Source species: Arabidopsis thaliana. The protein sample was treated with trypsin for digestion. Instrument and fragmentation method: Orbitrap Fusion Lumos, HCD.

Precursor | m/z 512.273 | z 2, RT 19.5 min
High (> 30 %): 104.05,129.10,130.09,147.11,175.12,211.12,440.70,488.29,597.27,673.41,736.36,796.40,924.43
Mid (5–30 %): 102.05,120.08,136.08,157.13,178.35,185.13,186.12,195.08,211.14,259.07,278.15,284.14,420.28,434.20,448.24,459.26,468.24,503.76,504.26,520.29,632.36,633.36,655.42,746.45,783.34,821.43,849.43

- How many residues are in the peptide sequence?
  It has 8 residues.

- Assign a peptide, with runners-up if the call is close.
  #1 ARFETMIR | almost certain

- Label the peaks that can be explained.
  immonium E 102.05
immonium M 104.05
immonium F 120.08
y1 175.12
b2-NH3 211.12
y7-NH3^2 468.24
precursor-NH3^2 503.76
b4 504.26
y4 520.29
y6 796.40
a7 821.43
b7 849.43

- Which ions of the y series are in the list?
  y1, y4 and y6.

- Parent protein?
  Coproporphyrinogen-III oxidase 1, chloroplastic (CPX1, Q9LR75), residues 82 to 89.

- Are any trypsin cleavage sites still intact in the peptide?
  After R2; 1 in total.